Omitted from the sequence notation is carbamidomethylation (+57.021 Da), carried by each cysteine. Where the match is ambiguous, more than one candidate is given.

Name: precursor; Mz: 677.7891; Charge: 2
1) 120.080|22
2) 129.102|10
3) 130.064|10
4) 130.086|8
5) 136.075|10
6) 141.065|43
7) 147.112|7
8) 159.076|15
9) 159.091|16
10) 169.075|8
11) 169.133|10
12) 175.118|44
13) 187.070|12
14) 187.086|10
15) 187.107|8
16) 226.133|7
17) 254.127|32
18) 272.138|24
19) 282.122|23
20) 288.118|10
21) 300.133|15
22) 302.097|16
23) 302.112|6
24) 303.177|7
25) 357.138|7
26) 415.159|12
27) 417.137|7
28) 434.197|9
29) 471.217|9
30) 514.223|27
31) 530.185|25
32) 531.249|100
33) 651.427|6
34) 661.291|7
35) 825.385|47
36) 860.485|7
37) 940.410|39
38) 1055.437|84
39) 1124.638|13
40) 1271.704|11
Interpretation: [+42.0106]-AWDDFFPGSDR, probability 99%
PTMs: acetylation on the N-terminus | Molecular formula: C62H79N15O20 | Theoretical neutral mass: 1353.5626 Da | Precursor error: +0.8 ppm | Explained intensity: 66%
Labelled peaks: 175.12 y1 | 434.20 y4 | 531.25 y5 | 825.39 y7 | 940.41 y8 | 1055.44 y9 | 300.13 b2 | 415.16 b3 | 530.19 b4 | 514.22 y5-NH3 | 661.29 y6-NH3 | 282.12 b2-H2O | 272.14 a2 | 302.11 int. WD | 357.14 int. PGSD | 417.14 int. WDD | 120.08 imm(F) | 159.09 imm(W)

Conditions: Sample species: Homo sapiens. Experimental condition: clinical group: histologically normal; time: adult; material: ovary; extract: SDS-PAGE gel protein fractionation; method: gel fractionation, LTQ Orbitrap Elite; fraction: 23. Enzyme used for proteolysis: trypsin. Ion dissociation was performed by HCD.